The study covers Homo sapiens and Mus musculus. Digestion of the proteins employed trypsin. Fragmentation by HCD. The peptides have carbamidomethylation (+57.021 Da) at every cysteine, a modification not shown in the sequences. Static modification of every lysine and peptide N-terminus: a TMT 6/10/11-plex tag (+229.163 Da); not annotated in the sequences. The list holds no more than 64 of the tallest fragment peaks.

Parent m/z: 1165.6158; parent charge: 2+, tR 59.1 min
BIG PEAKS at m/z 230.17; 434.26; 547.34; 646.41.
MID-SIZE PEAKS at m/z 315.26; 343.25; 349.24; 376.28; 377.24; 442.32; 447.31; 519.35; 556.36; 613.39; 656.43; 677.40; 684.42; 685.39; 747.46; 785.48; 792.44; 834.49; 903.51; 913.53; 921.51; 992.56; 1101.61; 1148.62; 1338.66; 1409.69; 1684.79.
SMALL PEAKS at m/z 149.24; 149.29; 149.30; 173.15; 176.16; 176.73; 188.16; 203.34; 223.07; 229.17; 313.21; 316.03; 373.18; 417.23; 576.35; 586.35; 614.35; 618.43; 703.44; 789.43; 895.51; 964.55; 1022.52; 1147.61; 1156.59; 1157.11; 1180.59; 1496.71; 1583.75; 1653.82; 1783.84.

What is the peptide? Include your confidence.
#1 FGIVTSSAGTGTTEDTEAK, probability 99%

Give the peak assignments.
230.17: tag ion
547.34: b3
646.41: b4
434.26: b2
677.40: y4
376.28: y1
519.35: a3
447.31: y2
747.46: b5
921.51: b7
377.24: b1
903.51: b7-H2O
1338.66: y11
834.49: b6
792.44: y5
992.56: b8
1684.79: y15
1409.69: y12
349.24: a1
576.35: y3
1180.59: y9
1653.82: b15
1022.52: y7
1583.75: y14
1156.59: precursor-H2O^2
1496.71: y13
1157.11: precursor-NH3^2

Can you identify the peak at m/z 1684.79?
That's y15 at m/z 1684.79, in other words the last 15 residues (TSSAGTGTTEDTEAK), charge 1+.

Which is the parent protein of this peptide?
SAP domain-containing ribonucleoprotein (SARNP, P82979, Homo sapiens), residues 181 to 199 (not unique: other genes encoding it, 1).